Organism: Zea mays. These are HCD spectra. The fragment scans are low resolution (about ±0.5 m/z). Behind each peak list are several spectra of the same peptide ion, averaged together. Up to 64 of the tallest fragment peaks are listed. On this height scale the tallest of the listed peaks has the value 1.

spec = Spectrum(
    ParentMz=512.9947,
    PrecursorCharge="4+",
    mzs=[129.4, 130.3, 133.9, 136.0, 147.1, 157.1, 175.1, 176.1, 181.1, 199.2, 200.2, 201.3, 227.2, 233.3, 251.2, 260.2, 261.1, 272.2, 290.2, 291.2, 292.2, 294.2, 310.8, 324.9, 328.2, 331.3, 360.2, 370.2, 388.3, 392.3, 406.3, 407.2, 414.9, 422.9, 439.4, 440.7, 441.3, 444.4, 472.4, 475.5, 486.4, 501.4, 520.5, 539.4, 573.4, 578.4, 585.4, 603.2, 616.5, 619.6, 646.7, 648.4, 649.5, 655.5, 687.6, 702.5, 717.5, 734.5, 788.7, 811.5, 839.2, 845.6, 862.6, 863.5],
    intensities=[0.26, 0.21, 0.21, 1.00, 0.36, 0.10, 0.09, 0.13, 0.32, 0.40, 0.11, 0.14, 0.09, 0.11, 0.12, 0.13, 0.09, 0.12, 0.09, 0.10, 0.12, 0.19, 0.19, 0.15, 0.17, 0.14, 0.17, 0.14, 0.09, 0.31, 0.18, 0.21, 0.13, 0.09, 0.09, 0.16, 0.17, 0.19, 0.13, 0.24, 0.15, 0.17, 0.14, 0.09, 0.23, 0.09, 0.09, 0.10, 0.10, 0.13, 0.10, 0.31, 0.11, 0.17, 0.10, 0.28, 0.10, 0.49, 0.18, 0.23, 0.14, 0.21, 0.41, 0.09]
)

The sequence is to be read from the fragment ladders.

The neutral mass is 2047.950 Da for the 4+ precursor at m/z 512.9947.

Here is the y series, read from the C-terminus and starting from water plus a proton (19.018):
y1 147.1: +128.1 = K/Q
y2 260.2: +113.1 = L/I
y3 331.3: +71.1 = A
y4 444.4: +113.1 = L/I
y5 573.4: +129.0 = E
y6 702.5: +129.1 = E
y(n) 862.6: +160.1 = possibly C + G (order not shown)
End of the y ladder to MH+: 1186.4 = an unresolved gap

b series, read from the N-terminus, starting from a proton (1.007):
b(n) 388.3: +387.3 = an unresolved gap
b(n) 501.4: +113.1 = L/I
b(n) 648.4: +147.0 = F
b(n) 811.5: +163.1 = Y

Between the cleavages of b 811.5 and y 862.6, by the precursor mass: 375.9 = an unresolved gap

Result: [387.3 Da]LFY[375.9 Da][160.1 Da]EELAL(K/Q), incomplete where a mass is shown. Read L as L or I.

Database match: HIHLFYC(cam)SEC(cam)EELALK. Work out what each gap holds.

387.3 = HIH (calculated 387.202)
375.9 = C(cam)SE (calculated 376.105)
160.1 = C(cam) (calculated 160.031)
The whole peptide comes to 2047.950 Da, against 2047.950 measured.

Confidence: 99%
Ions assigned:
136.0: immonium Y
147.1: y1
233.3: b2-H2O
251.2: b2 or b4 2+
260.2: y2
324.9: b5 2+
331.3: y3
388.3: b3
406.3: b6 2+
444.4: y4
486.4: b7 2+
501.4: b4
573.4: y5
648.4: b5
649.5: b5 isotope
702.5: y6
811.5: b6
862.6: y7
863.5: y7 isotope